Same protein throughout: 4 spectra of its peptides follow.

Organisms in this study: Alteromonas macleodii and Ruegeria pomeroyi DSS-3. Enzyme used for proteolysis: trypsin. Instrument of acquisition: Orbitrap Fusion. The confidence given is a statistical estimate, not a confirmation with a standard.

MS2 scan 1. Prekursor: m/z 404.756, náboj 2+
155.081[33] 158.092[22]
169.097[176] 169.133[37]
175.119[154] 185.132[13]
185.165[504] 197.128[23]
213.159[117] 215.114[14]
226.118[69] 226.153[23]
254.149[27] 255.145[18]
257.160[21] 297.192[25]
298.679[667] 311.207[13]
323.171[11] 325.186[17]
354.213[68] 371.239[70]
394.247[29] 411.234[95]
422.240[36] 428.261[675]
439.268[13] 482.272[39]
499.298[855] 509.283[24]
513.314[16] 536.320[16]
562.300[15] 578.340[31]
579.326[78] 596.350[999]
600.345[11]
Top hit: VLPAGPVR 0.99
Marked peaks:
155.081[33][GP internal] 158.092[22][y1-NH3]
169.097[176][PA internal] 169.133[37][PV-CO internal]
175.119[154][y1] 185.132[13][unknown]
185.165[504][a2] 197.128[23][PV internal]
213.159[117][b2] 215.114[14][unknown]
226.118[69][PAG internal] 226.153[23][unknown]
254.149[27][GPV internal] 255.145[18][unknown]
257.160[21][y2-NH3] 297.192[25][unknown]
298.679[667][y6++] 311.207[13][unknown]
323.171[11][PAGP internal] 325.186[17][AGPV internal]
354.213[68][y3-NH3] 371.239[70][y3]
394.247[29][unknown] 411.234[95][y4-NH3]
422.240[36][PAGPV internal] 428.261[675][y4]
439.268[13][unknown] 482.272[39][y5-NH3]
499.298[855][y5] 509.283[24][unknown]
513.314[16][unknown] 536.320[16][unknown]
562.300[15][unknown] 578.340[31][unknown]
579.326[78][y6-NH3] 596.350[999][y6]
600.345[11][unknown]

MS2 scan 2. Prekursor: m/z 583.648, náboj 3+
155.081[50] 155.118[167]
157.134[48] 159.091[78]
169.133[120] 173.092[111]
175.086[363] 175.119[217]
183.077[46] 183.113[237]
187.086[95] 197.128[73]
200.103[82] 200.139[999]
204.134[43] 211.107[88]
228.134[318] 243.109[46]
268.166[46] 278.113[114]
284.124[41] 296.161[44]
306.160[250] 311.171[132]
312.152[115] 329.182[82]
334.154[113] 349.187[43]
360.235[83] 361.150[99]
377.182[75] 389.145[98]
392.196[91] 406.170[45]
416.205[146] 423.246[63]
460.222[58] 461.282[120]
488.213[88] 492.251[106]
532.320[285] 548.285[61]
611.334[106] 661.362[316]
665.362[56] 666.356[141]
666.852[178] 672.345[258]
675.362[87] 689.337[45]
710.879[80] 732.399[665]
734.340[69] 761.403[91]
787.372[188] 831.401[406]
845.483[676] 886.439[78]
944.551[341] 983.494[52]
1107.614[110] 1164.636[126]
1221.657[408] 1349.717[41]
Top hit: NLTAQGGYVLAEATGKR 0.99
Marked peaks:
155.081[50][TA-H2O internal] 155.118[167][unknown]
157.134[48][unknown] 159.091[78][unknown]
169.133[120][unknown] 173.092[111][TA internal]
175.086[363][unknown] 175.119[217][y1]
183.077[46][unknown] 183.113[237][unknown]
187.086[95][unknown] 197.128[73][unknown]
200.103[82][AQ internal] 200.139[999][a2]
204.134[43][unknown] 211.107[88][b2-NH3]
228.134[318][b2] 243.109[46][QGG internal]
268.166[46][unknown] 278.113[114][GGY internal]
284.124[41][unknown] 296.161[44][unknown]
306.160[250][unknown] 311.171[132][b3-H2O]
312.152[115][b3-NH3] 329.182[82][b3]
334.154[113][unknown] 349.187[43][unknown]
360.235[83][y3] 361.150[99][unknown]
377.182[75][GGYV internal] 389.145[98][unknown]
392.196[91][unknown] 406.170[45][QGGY internal]
416.205[146][unknown] 423.246[63][y8++]
460.222[58][unknown] 461.282[120][y4]
488.213[88][unknown] 492.251[106][unknown]
532.320[285][y5] 548.285[61][unknown]
611.334[106][y12++] 661.362[316][y6]
665.362[56][unknown] 666.356[141][y13-H2O++]
666.852[178][y13-NH3++] 672.345[258][unknown]
675.362[87][y13++] 689.337[45][unknown]
710.879[80][y14++] 732.399[665][y7]
734.340[69][unknown] 761.403[91][y15++]
787.372[188][b8-H2O] 831.401[406][unknown]
845.483[676][y8] 886.439[78][b9-H2O]
944.551[341][y9] 983.494[52][unknown]
1107.614[110][y10] 1164.636[126][y11]
1221.657[408][y12] 1349.717[41][y13]

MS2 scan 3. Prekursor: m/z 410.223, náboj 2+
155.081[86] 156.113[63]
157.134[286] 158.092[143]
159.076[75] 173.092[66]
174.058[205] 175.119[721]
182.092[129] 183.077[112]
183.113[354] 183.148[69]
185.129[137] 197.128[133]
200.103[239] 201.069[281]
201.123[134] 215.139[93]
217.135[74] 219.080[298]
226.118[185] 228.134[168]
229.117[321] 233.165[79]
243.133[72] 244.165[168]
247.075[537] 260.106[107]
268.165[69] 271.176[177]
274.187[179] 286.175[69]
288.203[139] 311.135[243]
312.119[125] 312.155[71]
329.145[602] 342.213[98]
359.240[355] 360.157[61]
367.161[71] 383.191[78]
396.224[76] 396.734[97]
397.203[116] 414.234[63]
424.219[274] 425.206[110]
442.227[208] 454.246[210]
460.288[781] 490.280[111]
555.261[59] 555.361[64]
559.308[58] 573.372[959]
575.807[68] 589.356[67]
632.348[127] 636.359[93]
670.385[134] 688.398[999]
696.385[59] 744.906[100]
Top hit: MDLTALR 0.99
Marked peaks:
155.081[86][TA-H2O internal] 156.113[63][unknown]
157.134[286][AL-CO internal] 158.092[143][y1-NH3]
159.076[75][unknown] 173.092[66][TA internal]
174.058[205][unknown] 175.119[721][y1]
182.092[129][unknown] 183.077[112][unknown]
183.113[354][unknown] 183.148[69][unknown]
185.129[137][AL internal] 197.128[133][LT-H2O internal]
200.103[239][unknown] 201.069[281][unknown]
201.123[134][DL-CO internal] 215.139[93][LT internal]
217.135[74][unknown] 219.080[298][a2]
226.118[185][unknown] 228.134[168][unknown]
229.117[321][DL internal] 233.165[79][unknown]
243.133[72][unknown] 244.165[168][unknown]
247.075[537][b2] 260.106[107][unknown]
268.165[69][LTA-H2O internal] 271.176[177][y2-NH3]
274.187[179][unknown] 286.175[69][LTA internal]
288.203[139][y2] 311.135[243][unknown]
312.119[125][unknown] 312.155[71][unknown]
329.145[602][unknown] 342.213[98][y3-NH3]
359.240[355][y3] 360.157[61][b3]
367.161[71][unknown] 383.191[78][unknown]
396.224[76][unknown] 396.734[97][unknown]
397.203[116][unknown] 414.234[63][unknown]
424.219[274][unknown] 425.206[110][unknown]
442.227[208][unknown] 454.246[210][unknown]
460.288[781][y4] 490.280[111][unknown]
555.261[59][unknown] 555.361[64][y5-H2O]
559.308[58][unknown] 573.372[959][y5]
575.807[68][unknown] 589.356[67][unknown]
632.348[127][unknown] 636.359[93][unknown]
670.385[134][y6-H2O] 688.398[999][y6]
696.385[59][unknown] 744.906[100][unknown]

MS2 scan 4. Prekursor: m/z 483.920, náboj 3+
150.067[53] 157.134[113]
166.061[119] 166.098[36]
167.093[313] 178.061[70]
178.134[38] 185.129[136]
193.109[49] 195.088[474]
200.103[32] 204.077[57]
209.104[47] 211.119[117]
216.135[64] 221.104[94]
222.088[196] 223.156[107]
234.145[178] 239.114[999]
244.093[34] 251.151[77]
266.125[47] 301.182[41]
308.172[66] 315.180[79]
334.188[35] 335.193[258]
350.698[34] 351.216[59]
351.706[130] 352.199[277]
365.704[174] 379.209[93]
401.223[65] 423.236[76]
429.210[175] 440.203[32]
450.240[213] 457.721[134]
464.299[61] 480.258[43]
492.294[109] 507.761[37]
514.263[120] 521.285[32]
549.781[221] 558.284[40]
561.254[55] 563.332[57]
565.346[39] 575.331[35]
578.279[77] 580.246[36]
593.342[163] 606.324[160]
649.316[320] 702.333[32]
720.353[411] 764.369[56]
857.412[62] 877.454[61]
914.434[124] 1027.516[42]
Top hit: THIALGHAAQDTSK 0.99
Marked peaks:
150.067[53][unknown] 157.134[113][IA-CO internal]
166.061[119][unknown] 166.098[36][unknown]
167.093[313][GH-CO internal] 178.061[70][unknown]
178.134[38][unknown] 185.129[136][IA internal]
193.109[49][unknown] 195.088[474][GH internal]
200.103[32][AQ internal] 204.077[57][unknown]
209.104[47][HA internal] 211.119[117][a2]
216.135[64][y2-H2O] 221.104[94][b2-H2O]
222.088[196][unknown] 223.156[107][HI-CO internal]
234.145[178][y2] 239.114[999][b2]
244.093[34][QD internal] 251.151[77][HI internal]
266.125[47][GHA internal] 301.182[41][unknown]
308.172[66][LGH internal] 315.180[79][unknown]
334.188[35][b3-H2O] 335.193[258][y3]
350.698[34][unknown] 351.216[59][unknown]
351.706[130][unknown] 352.199[277][b3]
365.704[174][b7++] 379.209[93][ALGH internal]
401.223[65][b8++] 423.236[76][b4]
429.210[175][y8++] 440.203[32][unknown]
450.240[213][y13+++] 457.721[134][y9++]
464.299[61][unknown] 480.258[43][unknown]
492.294[109][unknown] 507.761[37][unknown]
514.263[120][y10++] 521.285[32][unknown]
549.781[221][y11++] 558.284[40][b11++]
561.254[55][y5-NH3] 563.332[57][unknown]
565.346[39][a6] 575.331[35][b6-H2O]
578.279[77][y5] 580.246[36][unknown]
593.342[163][b6] 606.324[160][y12++]
649.316[320][y6] 702.333[32][unknown]
720.353[411][y7] 764.369[56][unknown]
857.412[62][y8] 877.454[61][unknown]
914.434[124][y9] 1027.516[42][y10]

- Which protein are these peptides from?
  Transketolase (tkt, Q5LSA3, Ruegeria pomeroyi).

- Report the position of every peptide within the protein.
  MDLTALR (1-7), THIALGHAAQDTSK (250-263), NLTAQGGYVLAEATGKR (537-553), VLPAGPVR (603-610).

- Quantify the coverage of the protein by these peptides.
  Covered residues: 46/673 (7%).